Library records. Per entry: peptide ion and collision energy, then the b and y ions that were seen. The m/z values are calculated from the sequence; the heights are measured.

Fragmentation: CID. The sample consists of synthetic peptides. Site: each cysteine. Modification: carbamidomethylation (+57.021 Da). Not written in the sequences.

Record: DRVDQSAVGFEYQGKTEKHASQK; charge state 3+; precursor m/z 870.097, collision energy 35
mz 272.135 intens 19 b2
mz 275.171 intens 31 y2
mz 351.164 intens 7 b6(2+)
mz 362.203 intens 113 y3
mz 371.204 intens 64 b3
mz 414.222 intens 20 y7(2+)
mz 433.241 intens 142 y4
mz 436.217 intens 14 b8(2+)
mz 464.728 intens 36 b9(2+)
mz 464.746 intens 36 y8(2+)
mz 486.231 intens 455 b4
mz 528.793 intens 25 y9(2+)
mz 538.262 intens 24 b10(2+)
mz 557.304 intens 107 y10(2+)
mz 570.299 intens 316 y5
mz 602.783 intens 19 b11(2+)
mz 614.289 intens 62 b5
mz 621.333 intens 67 y11(2+)
mz 684.315 intens 37 b12(2+)
mz 698.394 intens 217 y6
mz 701.321 intens 69 b6
mz 702.865 intens 195 y12(2+)
mz 748.344 intens 33 b13(2+)
mz 767.386 intens 88 y13(2+)
mz 772.358 intens 302 b7
mz 776.855 intens 117 b14(2+)
mz 827.437 intens 1000 y7
mz 840.902 intens 68 b15(2+)
mz 840.921 intens 68 y14(2+)
mz 871.427 intens 40 b8
mz 891.426 intens 114 b16(2+)
mz 918.966 intens 73 y16(2+)
mz 928.448 intens 599 b9
mz 928.485 intens 599 y8
mz 954.484 intens 81 y17(2+)
mz 955.948 intens 162 b17(2+)
mz 998.000 intens 82 y18(2+)
mz 1019.995 intens 551 b18(2+)
mz 1056.580 intens 78 y9
mz 1062.029 intens 366 y19(2+)
mz 1075.517 intens 174 b10
mz 1088.525 intens 102 b19(2+)
mz 1113.601 intens 332 y10
mz 1119.543 intens 71 y20(2+)
mz 1124.043 intens 454 b20(2+)
mz 1167.559 intens 236 b21(2+)
mz 1169.077 intens 124 y21(2+)
mz 1204.559 intens 467 b11
mz 1241.660 intens 73 y11
mz 1247.128 intens 1 y22(2+)
mz 1367.623 intens 129 b12
mz 1404.723 intens 47 y12
mz 1495.681 intens 134 b13
mz 1533.766 intens 20 y13
mz 1552.703 intens 49 b14
mz 1680.798 intens 38 b15
mz 1680.834 intens 38 y14
mz 1737.855 intens 16 y15
mz 1781.845 intens 1 b16
mz 1836.924 intens 1 y16
mz 1907.961 intens 1 y17
mz 1910.888 intens 4 b17
mz 1994.993 intens 2 y18

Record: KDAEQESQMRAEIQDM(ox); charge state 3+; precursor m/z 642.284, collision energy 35
mz 244.129 intens 97 b2
mz 281.080 intens 153 y2
mz 315.166 intens 7 b3
mz 351.159 intens 7 b6(2+)
mz 409.139 intens 64 y3
mz 444.209 intens 14 b4
mz 458.704 intens 22 b8(2+)
mz 505.226 intens 40 y8(2+)
mz 522.223 intens 80 y4
mz 524.224 intens 65 b9(2+)
mz 572.267 intens 23 b5
mz 602.275 intens 132 b10(2+)
mz 612.771 intens 29 y10(2+)
mz 651.265 intens 9 y5
mz 677.292 intens 15 y11(2+)
mz 701.310 intens 11 b6
mz 702.315 intens 279 b12(2+)
mz 722.303 intens 28 y6
mz 741.322 intens 9 y12(2+)
mz 758.857 intens 634 b13(2+)
mz 788.342 intens 11 b7
mz 805.843 intens 12 y13(2+)
mz 822.886 intens 1000 b14(2+)
mz 841.361 intens 19 y14(2+)
mz 878.404 intens 18 y7
mz 880.399 intens 512 b15(2+)
mz 898.875 intens 52 y15(2+)
mz 916.401 intens 10 b8
mz 1009.444 intens 19 y8
mz 1047.441 intens 9 b9
mz 1137.503 intens 9 y9
mz 1516.706 intens 1 b13

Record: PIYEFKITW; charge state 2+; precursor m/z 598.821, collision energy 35
mz 205.097 intens 77 y1
mz 211.144 intens 185 b2
mz 274.166 intens 1 y4(2+)
mz 306.145 intens 131 y2
mz 374.207 intens 83 b3
mz 412.221 intens 1 y6(2+)
mz 419.229 intens 13 y3
mz 446.252 intens 6 b7(2+)
mz 493.753 intens 27 y7(2+)
mz 496.776 intens 87 b8(2+)
mz 503.250 intens 124 b4
mz 547.324 intens 76 y4
mz 550.295 intens 12 y8(2+)
mz 650.318 intens 61 b5
mz 694.392 intens 211 y5
mz 778.413 intens 67 b6
mz 823.435 intens 160 y6
mz 891.497 intens 177 b7
mz 986.498 intens 1000 y7
mz 992.545 intens 240 b8
mz 1099.582 intens 49 y8

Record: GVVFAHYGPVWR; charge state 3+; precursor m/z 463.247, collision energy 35
mz 157.097 intens 96 b2
mz 175.119 intens 3 y1
mz 181.103 intens 1 y2(2+)
mz 230.637 intens 1 y3(2+)
mz 256.166 intens 72 b3
mz 279.163 intens 32 y4(2+)
mz 306.169 intens 1 b6(2+)
mz 307.674 intens 3 y5(2+)
mz 361.198 intens 8 y2
mz 387.700 intens 1 b7(2+)
mz 389.206 intens 6 y6(2+)
mz 403.234 intens 21 b4
mz 416.211 intens 24 b8(2+)
mz 457.735 intens 14 y7(2+)
mz 460.267 intens 1 y3
mz 464.737 intens 1 b9(2+)
mz 474.271 intens 3 b5
mz 493.254 intens 140 y8(2+)
mz 514.272 intens 7 b10(2+)
mz 557.319 intens 25 y4
mz 566.788 intens 664 y9(2+)
mz 611.330 intens 2 b6
mz 614.341 intens 6 y5
mz 616.322 intens 1000 y10(2+)
mz 774.393 intens 1 b7
mz 777.404 intens 4 y6
mz 831.415 intens 8 b8
mz 914.463 intens 1 y7

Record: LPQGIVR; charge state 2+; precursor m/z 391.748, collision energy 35
mz 175.119 intens 33 y1
mz 211.144 intens 44 b2
mz 222.650 intens 1 y4(2+)
mz 274.187 intens 18 y2
mz 286.679 intens 46 y5(2+)
mz 335.206 intens 1000 y6(2+)
mz 339.203 intens 16 b3
mz 387.271 intens 5 y3
mz 396.224 intens 1 b4
mz 444.293 intens 113 y4
mz 509.308 intens 6 b5
mz 572.352 intens 160 y5
mz 608.377 intens 9 b6
mz 669.404 intens 39 y6

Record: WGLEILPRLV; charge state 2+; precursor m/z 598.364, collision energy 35
mz 231.170 intens 11 y2
mz 244.108 intens 120 b2
mz 299.208 intens 4 y5(2+)
mz 357.192 intens 108 b3
mz 387.271 intens 81 y3
mz 420.271 intens 2 y7(2+)
mz 476.813 intens 45 y8(2+)
mz 483.282 intens 43 b8(2+)
mz 484.324 intens 1000 y4
mz 486.235 intens 274 b4
mz 505.324 intens 4 y9(2+)
mz 539.824 intens 167 b9(2+)
mz 710.492 intens 406 y6
mz 712.403 intens 428 b6
mz 809.456 intens 16 b7
mz 839.535 intens 292 y7
mz 952.619 intens 72 y8
mz 965.557 intens 21 b8
mz 1009.640 intens 46 y9
mz 1078.641 intens 3 b9

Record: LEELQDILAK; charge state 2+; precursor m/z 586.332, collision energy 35
mz 218.150 intens 70 y2
mz 243.134 intens 373 b2
mz 280.176 intens 1 y5(2+)
mz 331.234 intens 141 y3
mz 344.205 intens 14 y6(2+)
mz 372.177 intens 185 b3
mz 400.747 intens 7 y7(2+)
mz 444.318 intens 83 y4
mz 465.269 intens 25 y8(2+)
mz 485.261 intens 124 b4
mz 529.790 intens 29 y9(2+)
mz 559.345 intens 221 y5
mz 613.319 intens 57 b5
mz 687.404 intens 394 y6
mz 728.346 intens 54 b6
mz 800.488 intens 341 y7
mz 841.430 intens 81 b7
mz 929.530 intens 1000 y8
mz 954.514 intens 88 b8
mz 1025.551 intens 75 b9
mz 1058.573 intens 55 y9

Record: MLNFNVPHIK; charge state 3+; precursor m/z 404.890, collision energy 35
mz 147.113 intens 16 y1
mz 199.132 intens 1 y3(2+)
mz 245.132 intens 148 b2
mz 247.658 intens 84 y4(2+)
mz 260.197 intens 14 y2
mz 297.192 intens 14 y5(2+)
mz 354.214 intens 13 y6(2+)
mz 359.175 intens 28 b3
mz 397.256 intens 11 y3
mz 427.748 intens 88 y7(2+)
mz 477.237 intens 23 b8(2+)
mz 484.769 intens 1000 y8(2+)
mz 494.309 intens 490 y4
mz 506.243 intens 18 b4
mz 533.779 intens 36 b9(2+)
mz 541.311 intens 735 y9(2+)
mz 593.377 intens 36 y5
mz 620.286 intens 180 b5
mz 707.420 intens 74 y6
mz 719.354 intens 10 b6
mz 816.407 intens 1 b7
mz 854.488 intens 16 y7
mz 953.466 intens 2 b8
mz 968.531 intens 1 y8

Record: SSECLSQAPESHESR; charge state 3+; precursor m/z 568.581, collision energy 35
mz 175.071 intens 43 b2
mz 175.119 intens 43 y1
mz 196.100 intens 1 y3(2+)
mz 262.151 intens 91 y2
mz 264.630 intens 5 y4(2+)
mz 304.114 intens 45 b3
mz 308.146 intens 19 y5(2+)
mz 372.667 intens 7 y6(2+)
mz 391.194 intens 20 y3
mz 421.194 intens 356 y7(2+)
mz 456.712 intens 518 y8(2+)
mz 464.145 intens 76 b4
mz 520.741 intens 163 y9(2+)
mz 528.253 intens 22 y4
mz 564.257 intens 15 y10(2+)
mz 577.229 intens 45 b5
mz 615.284 intens 36 y5
mz 620.799 intens 393 y11(2+)
mz 657.275 intens 6 b12(2+)
mz 664.261 intens 26 b6
mz 700.815 intens 1000 y12(2+)
mz 721.796 intens 31 b13(2+)
mz 744.327 intens 24 y6
mz 765.312 intens 714 b14(2+)
mz 765.336 intens 714 y13(2+)
mz 792.319 intens 37 b7
mz 808.852 intens 33 y14(2+)
mz 841.380 intens 289 y7
mz 863.356 intens 48 b8
mz 912.417 intens 95 y8
mz 1040.476 intens 3 y9
mz 1089.452 intens 4 b10
mz 1127.508 intens 4 y10
mz 1176.484 intens 1 b11